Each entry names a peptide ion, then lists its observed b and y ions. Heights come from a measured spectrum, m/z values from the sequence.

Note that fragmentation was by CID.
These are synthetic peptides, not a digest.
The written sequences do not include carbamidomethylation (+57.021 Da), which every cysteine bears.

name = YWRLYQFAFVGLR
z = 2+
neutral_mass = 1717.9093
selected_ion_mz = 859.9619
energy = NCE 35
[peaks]
• 345.224 = 0.067 y3
• 350.150 = 0.144 b2
• 405.237 = 0.033 y7^2
• 444.293 = 0.111 y4
• 455.732 = 0.033 b6^2
• 469.266 = 0.022 y8^2
• 506.251 = 0.256 b3
• 529.266 = 0.022 b7^2
• 550.798 = 0.033 y9^2
• 564.785 = 0.022 b8^2
• 591.361 = 0.256 y5
• 607.340 = 0.044 y10^2
• 619.335 = 0.111 b4
• 638.319 = 0.056 b9^2
• 662.398 = 0.333 y6
• 685.391 = 0.222 y11^2
• 687.853 = 0.078 b10^2
• 716.364 = 0.111 b11^2
• 772.906 = 0.078 b12^2
• 778.430 = 0.189 y12^2
• 782.398 = 0.144 b5
• 809.467 = 0.500 y7
• 910.457 = 0.144 b6
• 937.525 = 0.400 y8
• 1057.525 = 0.111 b7
• 1100.589 = 0.878 y9
• 1128.562 = 0.300 b8
• 1213.673 = 1.000 y10
• 1275.631 = 0.311 b9
• 1369.774 = 0.022 y11
• 1374.699 = 0.311 b10
• 1431.721 = 0.144 b11
• 1544.805 = 0.300 b12
//

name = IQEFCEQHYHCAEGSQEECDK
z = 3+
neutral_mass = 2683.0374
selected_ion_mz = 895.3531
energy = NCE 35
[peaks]
• 371.193 = 0.050 b3
• 422.170 = 0.020 y3
• 518.261 = 0.020 b4
• 551.213 = 0.040 y4
• 656.743 = 0.020 y11^2
• 678.292 = 0.020 b5
• 680.256 = 0.030 y5
• 686.791 = 0.080 b10^2
• 725.272 = 0.050 y12^2
• 766.806 = 0.080 b11^2
• 802.324 = 0.110 b12^2
• 806.804 = 0.040 y13^2
• 807.334 = 0.070 b6
• 808.314 = 0.040 y6
• 866.846 = 0.230 b13^2
• 875.333 = 0.140 y14^2
• 935.393 = 0.030 b7
• 938.872 = 0.050 b15^2
• 952.368 = 0.220 y8
• 1002.902 = 0.040 b16^2
• 1003.884 = 0.070 y16^2
• 1067.423 = 0.060 b17^2
• 1072.452 = 0.030 b8
• 1081.410 = 0.090 y9
• 1083.899 = 0.270 y17^2
• 1131.944 = 0.040 b18^2
• 1152.447 = 0.090 y10
• 1157.433 = 0.420 y18^2
• 1211.960 = 0.030 b19^2
• 1221.955 = 1.000 y19^2
• 1235.515 = 0.040 b9
• 1269.473 = 0.040 b20^2
• 1312.478 = 0.080 y11
• 1372.574 = 0.020 b10
• 1449.537 = 0.030 y12
//

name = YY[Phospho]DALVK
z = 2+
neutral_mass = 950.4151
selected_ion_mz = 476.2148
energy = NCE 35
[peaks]
• 147.113 = 0.200 y1
• 215.655 = 0.030 y4^2
• 246.181 = 0.280 y2
• 359.265 = 0.150 y3
• 407.100 = 0.530 b2
• 430.302 = 0.380 y4
• 522.127 = 0.360 b3
• 545.329 = 1.000 y5
• 593.164 = 0.280 b4
• 706.248 = 0.430 b5
• 788.359 = 0.640 y6
• 805.317 = 0.220 b6
//

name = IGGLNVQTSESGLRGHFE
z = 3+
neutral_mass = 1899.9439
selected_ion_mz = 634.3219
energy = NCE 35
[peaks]
• 228.134 = 0.076 b3
• 245.108 = 0.033 y4^2
• 295.129 = 0.054 y2
• 341.218 = 0.054 b4
• 408.212 = 0.011 y7^2
• 451.728 = 0.098 y8^2
• 455.261 = 0.043 b5
• 489.209 = 0.033 y4
• 516.249 = 0.033 y9^2
• 554.330 = 0.076 b6
• 559.765 = 0.087 y10^2
• 610.289 = 0.359 y11^2
• 645.310 = 0.022 y5
• 674.318 = 0.446 y12^2
• 682.388 = 0.022 b7
• 706.878 = 0.033 b14^2
• 723.852 = 0.359 y13^2
• 735.389 = 0.022 b15^2
• 758.394 = 0.022 y6
• 780.874 = 0.859 y14^2
• 783.436 = 0.043 b8
• 803.918 = 0.163 b16^2
• 815.416 = 0.033 y7
• 837.416 = 0.239 y15^2
• 865.926 = 0.978 y16^2
• 877.453 = 0.130 b17^2
• 894.437 = 1.000 y17^2
• 902.448 = 0.054 y8
• 1031.490 = 0.011 y9
• 1118.522 = 0.022 y10
• 1219.570 = 0.022 y11
//

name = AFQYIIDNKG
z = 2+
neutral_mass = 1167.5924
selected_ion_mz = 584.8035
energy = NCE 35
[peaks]
• 204.134 = 0.040 y2
• 219.113 = 0.100 b2
• 318.177 = 0.150 y3
• 330.190 = 0.030 y6^2
• 347.171 = 0.210 b3
• 411.721 = 0.070 y7^2
• 433.204 = 0.640 y4
• 475.751 = 0.360 y8^2
• 510.235 = 0.680 b4
• 546.288 = 0.780 y5
• 547.287 = 0.600 b9^2
• 549.285 = 0.180 y9^2
• 623.319 = 0.940 b5
• 659.372 = 0.370 y6
• 736.403 = 1.000 b6
• 822.436 = 0.660 y7
• 851.430 = 0.170 b7
• 950.494 = 0.240 y8
• 965.473 = 0.090 b8
//

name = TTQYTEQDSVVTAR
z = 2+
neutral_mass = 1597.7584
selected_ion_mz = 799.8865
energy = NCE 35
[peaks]
• 246.156 = 0.074 y2
• 331.161 = 0.084 b3
• 347.204 = 0.663 y3
• 446.272 = 0.863 y4
• 494.225 = 0.221 b4
• 545.341 = 0.179 y5
• 553.278 = 0.011 y10^2
• 595.272 = 0.158 b5
• 632.373 = 0.326 y6
• 634.810 = 0.021 y11^2
• 698.839 = 1.000 y12^2
• 724.315 = 0.179 b6
• 747.400 = 0.474 y7
• 749.363 = 0.032 y13^2
• 852.373 = 0.158 b7
• 875.458 = 0.705 y8
• 967.400 = 0.232 b8
• 1004.501 = 0.695 y9
• 1054.432 = 0.084 b9
• 1105.548 = 0.937 y10
• 1153.501 = 0.411 b10
• 1252.569 = 0.610 b11
• 1268.612 = 0.790 y11
• 1353.617 = 0.116 b12
• 1396.670 = 0.074 y12
• 1424.654 = 0.105 b13
//

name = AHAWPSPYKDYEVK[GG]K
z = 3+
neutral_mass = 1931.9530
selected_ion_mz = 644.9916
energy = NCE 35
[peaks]
• 209.103 = 0.230 b2
• 280.140 = 0.190 b3
• 389.251 = 0.070 y2
• 448.230 = 0.010 y6^2
• 455.714 = 0.020 b8^2
• 466.220 = 0.140 b4
• 488.319 = 0.090 y3
• 512.277 = 0.090 y7^2
• 563.273 = 0.020 b5
• 577.275 = 0.080 b10^2
• 593.809 = 0.020 y8^2
• 617.362 = 0.090 y4
• 650.305 = 0.020 b6
• 658.807 = 0.030 b11^2
• 685.851 = 0.050 y10^2
• 723.328 = 0.080 b12^2
• 734.378 = 0.500 y11^2
• 747.357 = 0.010 b7
• 772.862 = 0.050 b13^2
• 780.425 = 0.100 y5
• 827.417 = 0.340 y12^2
• 862.936 = 1.000 y13^2
• 893.931 = 0.080 b14^2
• 895.452 = 0.170 y6
• 910.421 = 0.080 b8
• 1023.547 = 0.020 y7
• 1038.516 = 0.020 b9
• 1283.663 = 0.020 y9
• 1467.748 = 0.010 y11
//

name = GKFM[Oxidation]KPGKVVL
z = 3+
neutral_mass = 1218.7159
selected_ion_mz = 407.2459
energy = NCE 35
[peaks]
• 132.102 = 0.102 y1
• 186.124 = 0.173 b2
• 231.170 = 0.071 y2
• 304.665 = 0.051 b5^2
• 306.708 = 0.439 y6^2
• 330.239 = 0.020 y3
• 333.192 = 0.051 b3
• 353.191 = 0.041 b6^2
• 370.755 = 0.071 y7^2
• 381.702 = 0.010 b7^2
• 444.273 = 0.071 y8^2
• 445.749 = 0.051 b8^2
• 480.228 = 0.092 b4
• 495.284 = 0.194 b9^2
• 515.355 = 0.051 y5
• 517.807 = 1.000 y9^2
• 544.818 = 0.745 b10^2
• 608.323 = 0.102 b5
• 612.408 = 0.265 y6
• 705.375 = 0.010 b6
• 740.503 = 0.031 y7
//

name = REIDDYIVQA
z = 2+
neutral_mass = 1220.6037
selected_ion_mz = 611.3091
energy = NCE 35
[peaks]
• 218.114 = 0.180 y2
• 317.182 = 0.130 y3
• 430.266 = 0.020 y4
• 453.222 = 0.150 b7^2
• 502.756 = 1.000 b8^2
• 566.785 = 0.630 b9^2
• 593.329 = 0.030 y5
• 629.289 = 0.020 b5
• 792.352 = 0.110 b6
• 905.436 = 0.770 b7
• 1004.505 = 0.740 b8
//